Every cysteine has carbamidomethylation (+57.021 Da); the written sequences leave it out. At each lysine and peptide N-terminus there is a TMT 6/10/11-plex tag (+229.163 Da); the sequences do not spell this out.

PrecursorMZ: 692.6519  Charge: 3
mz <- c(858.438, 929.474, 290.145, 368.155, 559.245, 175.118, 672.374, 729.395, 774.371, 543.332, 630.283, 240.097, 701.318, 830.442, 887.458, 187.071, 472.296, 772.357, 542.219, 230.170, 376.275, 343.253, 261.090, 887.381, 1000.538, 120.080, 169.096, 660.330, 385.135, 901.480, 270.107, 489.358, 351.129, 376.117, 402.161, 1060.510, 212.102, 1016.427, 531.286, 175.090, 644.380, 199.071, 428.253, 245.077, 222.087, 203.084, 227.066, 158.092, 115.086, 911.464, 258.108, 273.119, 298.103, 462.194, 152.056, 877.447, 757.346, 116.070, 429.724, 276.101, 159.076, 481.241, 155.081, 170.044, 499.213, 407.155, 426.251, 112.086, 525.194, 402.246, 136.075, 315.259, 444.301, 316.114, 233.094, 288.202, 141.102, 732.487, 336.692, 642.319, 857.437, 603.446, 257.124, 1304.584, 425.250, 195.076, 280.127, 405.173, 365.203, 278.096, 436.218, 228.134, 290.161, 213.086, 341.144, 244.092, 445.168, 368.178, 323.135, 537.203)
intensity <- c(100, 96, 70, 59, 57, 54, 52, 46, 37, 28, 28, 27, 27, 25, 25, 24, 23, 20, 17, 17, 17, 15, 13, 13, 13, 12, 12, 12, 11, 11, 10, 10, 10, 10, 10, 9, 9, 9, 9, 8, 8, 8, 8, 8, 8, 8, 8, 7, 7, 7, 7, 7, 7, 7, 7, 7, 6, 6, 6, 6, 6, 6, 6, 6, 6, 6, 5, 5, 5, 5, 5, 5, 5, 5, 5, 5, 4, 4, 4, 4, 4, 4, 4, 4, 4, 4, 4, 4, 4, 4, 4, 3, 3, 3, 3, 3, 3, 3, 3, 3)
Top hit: LEAEGEAMEDAAAPGDDR (0.99)
Modified residues: only the fixed ones | Bonds covered: 17 of 17 | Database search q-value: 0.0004 | Organism: Homo sapiens | Measured neutral mass: 2074.934 Da
Fragment matches: 112.086: immonium R-NH3 | 141.102: internal-AP-CO | 155.081: internal-PG | 158.092: y1-NH3 | 159.076: internal-EG-CO | 169.096: internal-AP | 175.090: internal-AM-CO | 175.118: y1 | 187.071: internal-EG | 203.084: internal-AM | 227.066: internal-ED-H2O | 230.170: whole tag | 233.094: internal-ME-CO | 240.097: internal-AEG-H2O | 245.077: internal-ED | 258.108: internal-AEG | 261.090: internal-ME | 270.107: internal-PGD | 273.119: y2-NH3 | 280.127: y5 2+ | 290.145: y2 | 298.103: internal-EGE-H2O | 315.259: a1 | 316.114: internal-EGE | 341.144: internal-APGD | 343.253: b1 | 376.117: internal-MED | 385.135: internal-PGDD | 405.173: y3 | 444.301: a2 | 445.168: y4-NH3 | 462.194: y4 | 472.296: b2 | 542.219: y5-NH3 | 543.332: b3 | 559.245: y5 | 630.283: y6 | 644.380: a4 | 672.374: b4 | 701.318: y7 | 729.395: b5 | 772.357: y8 | 830.442: a6 | 858.438: b6 | 887.381: y9 | 901.480: a7 | 911.464: b7-H2O | 929.474: b7 | 1016.427: y10 | 1060.510: b8 | 1304.584: b10

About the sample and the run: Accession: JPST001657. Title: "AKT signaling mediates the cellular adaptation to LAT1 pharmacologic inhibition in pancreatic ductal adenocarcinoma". Taxon: Homo sapiens. Cell lysates digested, labelled with tandem mass tags, phosphopeptides enriched by immobilized metal affinity chromatography (stepwise elution fractions); LC-MS/MS on a Q Exactive with MS2-based TMT quantitation. Recorded for this sample: strain: MIA PaCa-2; material: cells. The peptides come from proteins digested with trypsin. Which instrument? Q Exactive.